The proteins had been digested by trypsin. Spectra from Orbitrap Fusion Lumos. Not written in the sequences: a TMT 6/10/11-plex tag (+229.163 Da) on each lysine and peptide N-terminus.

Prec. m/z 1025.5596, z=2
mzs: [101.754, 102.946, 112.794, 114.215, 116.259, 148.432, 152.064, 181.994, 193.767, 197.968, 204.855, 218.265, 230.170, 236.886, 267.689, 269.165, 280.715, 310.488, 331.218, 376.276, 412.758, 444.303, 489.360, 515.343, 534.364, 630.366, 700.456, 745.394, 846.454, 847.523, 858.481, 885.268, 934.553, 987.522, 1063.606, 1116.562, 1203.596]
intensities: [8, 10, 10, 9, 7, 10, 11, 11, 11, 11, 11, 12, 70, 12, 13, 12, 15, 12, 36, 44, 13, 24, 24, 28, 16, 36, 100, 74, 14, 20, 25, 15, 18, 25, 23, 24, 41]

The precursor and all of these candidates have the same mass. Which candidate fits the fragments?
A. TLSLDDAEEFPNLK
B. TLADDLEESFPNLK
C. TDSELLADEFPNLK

B fits best.

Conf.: 0.99
Assignments: 376.276 y1, 489.360 y2, 700.456 y4, 847.523 y5, 934.553 y6, 1063.606 y7, 331.218 b1, 444.303 b2, 515.343 b3, 630.366 b4, 745.394 b5, 858.481 b6, 987.522 b7, 1116.562 b8, 1203.596 b9, 230.170 tag ion